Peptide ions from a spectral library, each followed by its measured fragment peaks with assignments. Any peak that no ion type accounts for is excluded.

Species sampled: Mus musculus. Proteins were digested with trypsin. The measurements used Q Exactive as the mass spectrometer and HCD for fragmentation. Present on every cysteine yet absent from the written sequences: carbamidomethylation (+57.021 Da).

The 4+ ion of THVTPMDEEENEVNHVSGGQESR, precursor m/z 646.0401
201.1235 22 internal VT
239.1128 38 b2
244.0927 28 internal EN
245.0770 32 internal DE
338.1818 40 b3
439.2318 83 b4
535.7537 22 y10²⁺
633.2941 41 y6
667.3160 29 b6
706.8282 35 y13²⁺
707.3254 50 y13²⁺ iso1
720.3287 100 y7
762.8460 20 y14-NH3²⁺
771.3475 57 y14²⁺
782.3450 53 b7
819.3884 38 y8
827.3696 21 y22³⁺
835.8740 28 y15²⁺
911.3783 25 b8
956.4542 25 y9
1070.4967 21 y10
How sure: confident

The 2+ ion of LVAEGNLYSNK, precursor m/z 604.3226
84.0449 5 immonium E-H2O
84.0814 11 immonium K-NH3
86.0969 80 immonium L/I
102.0554 6 immonium E
129.1026 24 y1-H2O
130.0863 5 y1-NH3
136.0758 10 immonium Y
147.1135 11 y1
173.0925 8 internal AE-CO
185.1654 100 a2
201.0870 8 internal AE
213.1603 41 b2
261.1567 6 y2
284.1972 7 b3
348.1869 11 y3
511.2548 10 y4
624.3392 4 y5
795.4044 15 y7
924.4485 10 y8
978.4538 3 y9-NH3
995.4810 48 y9
1094.5371 5 y10
How sure: confident

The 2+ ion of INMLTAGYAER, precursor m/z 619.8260
86.0969 100 immonium L/I
87.0557 6 immonium N
102.0553 7 immonium E
136.0758 10 immonium Y
175.1193 12 y1
228.1346 24 b2
359.1785 7 b3
666.3186 7 y6
767.3710 16 y7
880.4609 12 y8
1011.4997 8 y9
How sure: probable